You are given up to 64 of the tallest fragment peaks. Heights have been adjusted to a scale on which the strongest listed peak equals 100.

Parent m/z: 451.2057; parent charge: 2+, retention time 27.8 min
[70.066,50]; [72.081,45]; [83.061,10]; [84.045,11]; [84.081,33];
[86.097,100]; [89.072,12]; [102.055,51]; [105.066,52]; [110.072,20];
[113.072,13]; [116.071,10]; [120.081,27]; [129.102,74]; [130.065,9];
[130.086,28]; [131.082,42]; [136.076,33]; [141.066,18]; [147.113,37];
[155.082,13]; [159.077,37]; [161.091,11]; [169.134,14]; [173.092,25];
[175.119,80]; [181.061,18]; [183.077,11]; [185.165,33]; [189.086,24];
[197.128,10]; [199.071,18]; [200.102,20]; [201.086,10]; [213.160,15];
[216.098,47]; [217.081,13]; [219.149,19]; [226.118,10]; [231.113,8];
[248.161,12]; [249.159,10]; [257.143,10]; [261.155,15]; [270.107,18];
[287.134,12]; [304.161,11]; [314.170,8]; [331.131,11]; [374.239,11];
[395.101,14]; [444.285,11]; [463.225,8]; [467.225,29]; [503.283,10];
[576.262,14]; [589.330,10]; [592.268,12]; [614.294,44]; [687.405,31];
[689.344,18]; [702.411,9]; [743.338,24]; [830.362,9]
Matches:
* ASEFYER, 99%
Chemical formula: C40H56N10O14
Calculated mass: 900.3977 Da
Mass error: -1.0 ppm
Explained intensity: 30%
Backbone bonds with an ion: 6 of 6
Measured neutral mass: 900.397 Da
Residues whose order the peaks leave open: none
Annotation:
mz,ion
175.119,y1
304.161,y2
467.225,y3
614.294,y4
743.338,y5
830.362,y6
159.077,b2
287.134,y2-NH3
141.066,b2-H2O
270.107,b3-H2O
131.082,a2
84.045,immonium E-H2O
102.055,immonium E
120.081,immonium F
136.076,immonium Y

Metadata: In terms of species, the sample is from Homo sapiens. Experimental condition: strain: HEK293; material: cell lysate; extract: GFP-Trap affinity pull-down. Proteins were subjected to digestion with trypsin. Instrument used: Q Exactive HF-X. Fragmentation used: HCD.